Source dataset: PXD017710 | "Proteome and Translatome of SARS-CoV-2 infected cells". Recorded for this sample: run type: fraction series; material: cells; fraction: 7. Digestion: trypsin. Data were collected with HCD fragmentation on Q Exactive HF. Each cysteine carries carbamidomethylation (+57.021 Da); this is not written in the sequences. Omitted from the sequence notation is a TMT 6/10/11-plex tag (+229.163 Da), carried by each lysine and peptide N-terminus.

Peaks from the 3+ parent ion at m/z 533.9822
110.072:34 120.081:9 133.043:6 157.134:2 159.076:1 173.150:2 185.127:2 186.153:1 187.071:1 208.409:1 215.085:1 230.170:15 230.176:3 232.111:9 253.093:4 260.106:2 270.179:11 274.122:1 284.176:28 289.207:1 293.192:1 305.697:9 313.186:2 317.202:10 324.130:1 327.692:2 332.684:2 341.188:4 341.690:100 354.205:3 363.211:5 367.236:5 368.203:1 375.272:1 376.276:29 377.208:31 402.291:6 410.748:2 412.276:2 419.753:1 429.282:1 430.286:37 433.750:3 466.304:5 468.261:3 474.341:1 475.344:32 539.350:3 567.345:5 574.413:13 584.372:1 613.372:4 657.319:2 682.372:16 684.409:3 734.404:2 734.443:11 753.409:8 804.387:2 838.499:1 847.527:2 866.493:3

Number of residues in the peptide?
10 residues long.

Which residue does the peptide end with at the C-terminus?
K (lysine).

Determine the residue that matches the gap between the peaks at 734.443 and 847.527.
Gap of 113.084 observed, consistent with residue mass 113.084 for leucine or isoleucine (L/I).

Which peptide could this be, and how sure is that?
SLHDALCVVK (99%)

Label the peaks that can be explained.
110.072 = immonium H | 133.043 = immonium C(cam) | 157.134 = AL-28 internal | 159.076 = DA-28 internal | 185.127 = AL internal | 187.071 = DA internal | 230.170 = tag ion | 232.111 = CV-28 internal | 253.093 = HD internal | 260.106 = CV internal | 274.122 = LC internal | 284.176 = b3^2 | 289.207 = a1 | 317.202 = b1 | 324.130 = HDA internal | 332.684 = b4-18^2 | 341.690 = b4^2 | 368.203 = b5-18^2 | 376.276 = y1 | 377.208 = b5^2 | 402.291 = a2 | 412.276 = b2-18 | 430.286 = b2 | 433.750 = b6^2 | 475.344 = y2 | 539.350 = a3 | 567.345 = b3 | 574.413 = y3 | 682.372 = b4 | 734.443 = y4 | 753.409 = b5 | 838.499 = a6 | 847.527 = y5 | 866.493 = b6

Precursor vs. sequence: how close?
+1.7 ppm, based on a calculated m/z of 533.9813.

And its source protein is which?
T-complex protein 1 subunit alpha (TCP1, P17987), residues 391 to 400.

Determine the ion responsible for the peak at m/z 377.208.
Peak at m/z 377.208, assigned b5^2: the first 5 residues (SLHDA), charge 2+.